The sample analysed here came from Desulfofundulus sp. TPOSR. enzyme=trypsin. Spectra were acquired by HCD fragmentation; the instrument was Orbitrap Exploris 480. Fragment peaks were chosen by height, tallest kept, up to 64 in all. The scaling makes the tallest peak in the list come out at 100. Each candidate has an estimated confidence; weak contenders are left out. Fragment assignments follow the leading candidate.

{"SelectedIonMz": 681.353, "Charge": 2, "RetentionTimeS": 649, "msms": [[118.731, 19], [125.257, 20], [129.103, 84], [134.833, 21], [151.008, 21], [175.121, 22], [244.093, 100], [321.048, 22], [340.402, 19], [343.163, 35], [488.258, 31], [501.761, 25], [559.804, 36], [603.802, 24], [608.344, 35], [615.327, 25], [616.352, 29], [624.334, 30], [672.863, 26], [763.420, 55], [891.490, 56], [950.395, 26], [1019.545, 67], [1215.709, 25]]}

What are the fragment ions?
y1 175.121
b2 244.093
b3 343.163
y4 488.258
b8 2+ 501.761
y9 2+ 559.804
y10-NH3 2+ 615.327
y5 616.352
y6 763.420
y7 891.490
y8 1019.545

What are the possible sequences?
DQVQQFKQQGR
Confidence: secure, 99%

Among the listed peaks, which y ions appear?
y1, y4, y5, y6, y7, y8 and y9.

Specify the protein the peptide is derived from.
Tryptophan--tRNA ligase (SAMN02745219_01995, A0A1M6HEV4, Desulfofundulus thermosubterraneus), residues 112 to 122.